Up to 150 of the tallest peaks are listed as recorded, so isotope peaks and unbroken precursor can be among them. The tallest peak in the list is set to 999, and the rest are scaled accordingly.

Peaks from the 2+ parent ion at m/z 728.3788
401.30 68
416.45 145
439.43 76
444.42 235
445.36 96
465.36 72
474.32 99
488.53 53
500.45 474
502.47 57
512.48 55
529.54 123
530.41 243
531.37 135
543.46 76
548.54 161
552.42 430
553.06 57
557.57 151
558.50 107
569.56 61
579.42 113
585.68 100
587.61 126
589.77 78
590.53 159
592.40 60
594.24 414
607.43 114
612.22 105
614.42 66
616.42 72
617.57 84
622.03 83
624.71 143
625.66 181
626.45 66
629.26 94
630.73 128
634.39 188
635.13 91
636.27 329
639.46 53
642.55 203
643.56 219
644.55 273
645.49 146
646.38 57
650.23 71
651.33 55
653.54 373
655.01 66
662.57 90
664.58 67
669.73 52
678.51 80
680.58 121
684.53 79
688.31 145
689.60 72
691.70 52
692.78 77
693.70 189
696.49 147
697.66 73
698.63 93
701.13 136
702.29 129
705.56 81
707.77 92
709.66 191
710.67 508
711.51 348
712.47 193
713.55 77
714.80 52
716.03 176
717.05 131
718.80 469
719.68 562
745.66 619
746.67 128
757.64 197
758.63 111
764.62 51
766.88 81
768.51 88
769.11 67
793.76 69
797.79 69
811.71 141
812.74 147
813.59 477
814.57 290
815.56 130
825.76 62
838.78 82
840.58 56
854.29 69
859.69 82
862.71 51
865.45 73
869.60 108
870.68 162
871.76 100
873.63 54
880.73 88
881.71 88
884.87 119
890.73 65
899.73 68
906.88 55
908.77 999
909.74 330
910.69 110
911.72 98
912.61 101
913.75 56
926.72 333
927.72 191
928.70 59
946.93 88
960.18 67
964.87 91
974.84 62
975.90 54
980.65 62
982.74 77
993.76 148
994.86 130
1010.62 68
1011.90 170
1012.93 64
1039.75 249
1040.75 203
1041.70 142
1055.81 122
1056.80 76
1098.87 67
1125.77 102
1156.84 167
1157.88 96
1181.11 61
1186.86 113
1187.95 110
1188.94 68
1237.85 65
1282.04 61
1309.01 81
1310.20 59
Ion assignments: 908.77 is y8, 745.66 is y7, 719.68 is precursor-H2O^2+, 909.74 is y8 M+1, 530.41 is b5-H2O, 1156.84 is y10, 548.54 is b5, 746.67 is y7 M+1, 587.61 is y5, 1055.81 is y9, 869.60 is b8, 474.32 is y4, 1157.88 is y10 M+1, 768.51 is b7, 982.74 is b9, 1056.80 is y9 M+1, 401.30 is b4, 890.73 is y8-H2O, 569.56 is y5-H2O
Peptide: AVETFYGTLDALR
Posterior probability: 0.99
Elemental formula: C66H102N16O21 | Theoretical neutral mass: 1454.7405 Da | Backbone bonds with an ion: 7 of 12 | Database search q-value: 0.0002 | Stretches of unproven order: A1-E3, D10-R13

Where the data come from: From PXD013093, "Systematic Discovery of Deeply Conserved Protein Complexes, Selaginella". organism=Selaginella moellendorffii. Sample conditions: run type: fraction series; material: green tissue; extract: native protein extract, size exclusion chromatography; fraction: SEC fraction 03. Proteins were subjected to digestion with trypsin. Data were collected on Orbitrap Fusion Lumos. MS2 resolution: low (0.5 m/z tolerance).